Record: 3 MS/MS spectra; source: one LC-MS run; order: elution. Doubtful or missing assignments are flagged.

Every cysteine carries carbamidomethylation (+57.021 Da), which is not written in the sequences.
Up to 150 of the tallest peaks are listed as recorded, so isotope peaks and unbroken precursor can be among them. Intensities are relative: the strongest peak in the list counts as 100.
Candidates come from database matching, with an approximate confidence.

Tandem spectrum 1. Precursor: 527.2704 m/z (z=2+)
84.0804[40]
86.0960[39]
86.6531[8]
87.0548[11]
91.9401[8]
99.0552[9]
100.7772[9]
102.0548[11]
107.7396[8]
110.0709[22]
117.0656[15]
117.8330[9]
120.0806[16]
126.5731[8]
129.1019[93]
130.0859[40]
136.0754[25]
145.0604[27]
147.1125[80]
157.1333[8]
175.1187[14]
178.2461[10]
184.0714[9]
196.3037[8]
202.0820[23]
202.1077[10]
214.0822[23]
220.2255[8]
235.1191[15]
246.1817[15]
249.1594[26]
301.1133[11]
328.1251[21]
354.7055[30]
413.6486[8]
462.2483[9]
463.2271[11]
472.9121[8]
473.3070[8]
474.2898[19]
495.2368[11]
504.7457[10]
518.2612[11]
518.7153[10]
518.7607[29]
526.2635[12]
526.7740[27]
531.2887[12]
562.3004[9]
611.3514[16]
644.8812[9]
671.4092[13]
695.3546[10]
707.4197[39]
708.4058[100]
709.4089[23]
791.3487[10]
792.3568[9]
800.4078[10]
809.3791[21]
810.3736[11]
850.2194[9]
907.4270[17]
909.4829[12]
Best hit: GSSNPHN(+0.98)LVK 95%
Bond coverage: 6 of 9; Protein's organism: Prevotella intermedia; Order not shown by the fragments: G1-S2, S3-N4, N7-L8
Ion assignments:
immonium K-NH3: 84.08
immonium L/I: 86.10
immonium N: 87.05
immonium H: 110.07
a2+: 117.07
y1-H2O+: 129.10
y1-NH3+: 130.09
b2+: 145.06
y1+: 147.11
internal-SN-H2O: 184.07
internal-SN: 202.08
b3-H2O+: 214.08
internal-PH: 235.12
y2+: 246.18
b4-H2O+: 328.13
y6++: 354.71
internal-PHN(+0.98)L: 463.23
y4+: 474.29
precursor-H2O++: 518.26
precursor-NH3++: 518.76
internal-PHN(+0.98)LV: 562.30
y5+: 611.35
y6+: 708.41
y6+ isotope: 709.41
b9+: 907.43
y8+: 909.48

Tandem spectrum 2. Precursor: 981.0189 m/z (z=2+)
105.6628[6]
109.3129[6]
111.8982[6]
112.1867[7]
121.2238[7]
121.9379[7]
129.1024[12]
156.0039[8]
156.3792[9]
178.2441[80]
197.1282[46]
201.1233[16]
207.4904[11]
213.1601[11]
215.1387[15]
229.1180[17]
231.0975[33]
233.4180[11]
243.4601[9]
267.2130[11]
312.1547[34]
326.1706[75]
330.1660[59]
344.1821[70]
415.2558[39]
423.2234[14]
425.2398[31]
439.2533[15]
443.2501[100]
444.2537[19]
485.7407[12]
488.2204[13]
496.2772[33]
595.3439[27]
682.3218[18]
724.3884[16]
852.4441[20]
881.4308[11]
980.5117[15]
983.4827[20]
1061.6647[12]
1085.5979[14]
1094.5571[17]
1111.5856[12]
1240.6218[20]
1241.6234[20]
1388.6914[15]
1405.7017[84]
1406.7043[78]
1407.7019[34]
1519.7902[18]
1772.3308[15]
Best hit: ITEVIPVDLAVEQMKEF 90%
Bond coverage: 7 of 16; Order not shown by the fragments: I1-T2, P6-D8, L9-E12, Q13-M14, K15-F17
Ion assignments:
b2-H2O+: 197.13
internal-EV-CO: 201.12
internal-VI: 213.16
b2+: 215.14
internal-EV: 229.12
internal-TE: 231.10
internal-PVD: 312.15
b3-H2O+: 326.17
internal-TEV: 330.17
b3+: 344.18
a4+: 415.26
y3+: 423.22
b4-H2O+: 425.24
internal-EVIP: 439.25
b4+: 443.25
b4+ isotope: 444.25
internal-VEQM: 488.22
internal-PVDLA: 496.28
internal-PVDLAV: 595.34
y5+: 682.32
y9+: 1094.56
y12+: 1405.70
y12+ isotope: 1406.70
y12+ 2nd isotope: 1407.70

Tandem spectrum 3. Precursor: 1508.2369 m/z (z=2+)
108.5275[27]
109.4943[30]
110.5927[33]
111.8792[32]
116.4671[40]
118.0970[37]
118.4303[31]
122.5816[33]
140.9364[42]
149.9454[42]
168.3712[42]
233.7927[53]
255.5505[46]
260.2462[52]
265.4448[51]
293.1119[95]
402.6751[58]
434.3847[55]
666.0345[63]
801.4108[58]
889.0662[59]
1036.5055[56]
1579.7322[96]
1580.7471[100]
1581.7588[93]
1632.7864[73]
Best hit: YEVQAPLVGLM(+15.99)FAPNFGQSYYEIFSK with an M+1 precursor 35%; alternatively YEVQAPLVGLMFSPNFGQSYYEIFSK with an M+1 precursor 25%
More than one sequence is compatible with the scan.
Ion assignments, taking the likeliest candidate:
b2+: 293.11
b7+: 801.41
y8+: 1036.51
y13+: 1579.73
y13+ isotope: 1580.75
y13+ 2nd isotope: 1581.76
y14-H2O+: 1632.79

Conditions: The sample is from Prevotella intermedia ATCC 25611 = DSM 20706. Prevotella intermedia was fractionated into membrane, soluble, detergent-extracted inner membrane and outer membrane vesicle samples to characterise its O-glycoproteome. Some membrane and vesicle samples were partially deglycosylated with trifluoromethanesulfonic acid. Proteins were separated by SDS-PAGE into 12 gel segments, digested and analysed by LC-MS/MS. Cells lysed and fractionated; SDS-PAGE into 12 gel segments, in-gel trypsin digestion; Dionex UHPLC with Orbitrap Fusion Lumos, FAIMS, HCD/CID/ETD/EThcD. The sample: strain: ATCC 25611. Peptides were generated by digestion with trypsin. Source instrument: Orbitrap Fusion Lumos.